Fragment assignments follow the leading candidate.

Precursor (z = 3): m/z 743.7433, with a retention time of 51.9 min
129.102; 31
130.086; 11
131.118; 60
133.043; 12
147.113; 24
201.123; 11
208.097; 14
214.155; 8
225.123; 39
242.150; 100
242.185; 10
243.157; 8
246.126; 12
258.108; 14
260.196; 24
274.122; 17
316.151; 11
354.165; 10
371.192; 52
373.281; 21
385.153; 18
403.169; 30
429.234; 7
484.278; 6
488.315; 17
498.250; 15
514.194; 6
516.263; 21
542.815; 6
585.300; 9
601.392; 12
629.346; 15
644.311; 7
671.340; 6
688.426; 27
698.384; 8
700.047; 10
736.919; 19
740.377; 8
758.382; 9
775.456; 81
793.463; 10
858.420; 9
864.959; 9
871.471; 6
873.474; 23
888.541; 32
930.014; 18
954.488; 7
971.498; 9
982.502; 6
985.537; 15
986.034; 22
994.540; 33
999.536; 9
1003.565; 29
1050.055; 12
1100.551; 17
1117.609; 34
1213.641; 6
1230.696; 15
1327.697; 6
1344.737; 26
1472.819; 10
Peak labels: y1 +K 147.11; y2 +I 260.20; y3 +L 373.28; y5 +LD 601.39; y6 +S 688.43; y7 +S 775.46; y8 +L 888.54; y9 +D 1003.57; y10 +N 1117.61; y11 +L 1230.70; y12 +N 1344.74; y13 +K 1472.82; y13++ 736.92; y14++ +L 793.46; y15++ +C[+57.0215] 873.47; y16++ +L 930.01; y17++ +E 994.54; b2 +LQ 242.15; b3 +E 371.19; b4 +L 484.28; b5 +C[+57.0215] 644.31; b8 +LKN 999.54; b11++ +LND 671.34; y1-H2O 129.10; y1-NH3 130.09; y2-H2O 242.19; y15-NH3++ 864.96; y17-NH3++ 986.03; y18-NH3++ 1050.06; b2-NH3 225.12; b3-NH3 354.17; b8-NH3 982.50; a2 214.16; internal LS 201.12; internal LC[+57.0215]-CO 246.13; internal QE 258.11; internal LC[+57.0215] 274.12; internal DLS 316.15; internal SLDL 429.23; internal C[+57.0215]LKN 516.26; imm(C(cam)) 133.04
Best match: LQELC[+57.0215]LKNLNDLSSLDLIK (99%)
Modified residues: carbamidomethylation on C5
Chemical formula: C97H169N25O32S
Theoretical neutral mass: 2228.2086 Da
Error: -0.2 ppm
Bond coverage: 16 of 18
Precursor neutral mass: 2228.208 Da

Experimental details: Experimental condition: run type: standard. The data were collected using HCD fragmentation. Origin: chemical peptide synthesis.